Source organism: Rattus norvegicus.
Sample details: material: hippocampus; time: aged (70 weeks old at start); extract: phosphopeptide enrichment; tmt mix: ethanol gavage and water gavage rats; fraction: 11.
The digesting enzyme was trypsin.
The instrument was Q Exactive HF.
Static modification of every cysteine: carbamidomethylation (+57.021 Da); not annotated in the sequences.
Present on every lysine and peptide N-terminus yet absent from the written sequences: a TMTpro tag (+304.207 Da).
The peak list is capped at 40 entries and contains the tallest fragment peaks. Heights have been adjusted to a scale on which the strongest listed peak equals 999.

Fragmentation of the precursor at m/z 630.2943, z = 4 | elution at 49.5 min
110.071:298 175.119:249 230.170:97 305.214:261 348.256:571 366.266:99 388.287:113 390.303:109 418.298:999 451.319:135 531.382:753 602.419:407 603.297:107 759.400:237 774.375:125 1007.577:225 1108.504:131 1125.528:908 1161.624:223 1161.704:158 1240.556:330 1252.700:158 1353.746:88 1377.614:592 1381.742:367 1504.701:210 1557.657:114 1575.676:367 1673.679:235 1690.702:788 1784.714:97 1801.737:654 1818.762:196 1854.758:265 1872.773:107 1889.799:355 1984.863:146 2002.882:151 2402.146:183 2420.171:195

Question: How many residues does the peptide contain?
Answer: The peptide has 17 residues.

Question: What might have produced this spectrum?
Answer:
1. LLAQDS[Phospho]EHDHNDRNWQR, 99%

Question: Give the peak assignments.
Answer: 175.119 [y1], 603.297 [y4], 759.400 [y5], 1125.528 [y8], 1240.556 [y9], 1377.614 [y10], 418.298 [b1], 531.382 [b2], 602.419 [b3], 1108.504 [b15^2+], 1575.676 [y12-H3PO4], 1690.702 [y13-H3PO4], 1818.762 [y14-H3PO4], 1889.799 [y15-H3PO4], 2002.882 [y16-H3PO4], 390.303 [a1], 110.071 [imm. H], 305.214 [tag ion]

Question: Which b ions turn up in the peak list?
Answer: b1, b2, b3 and b15.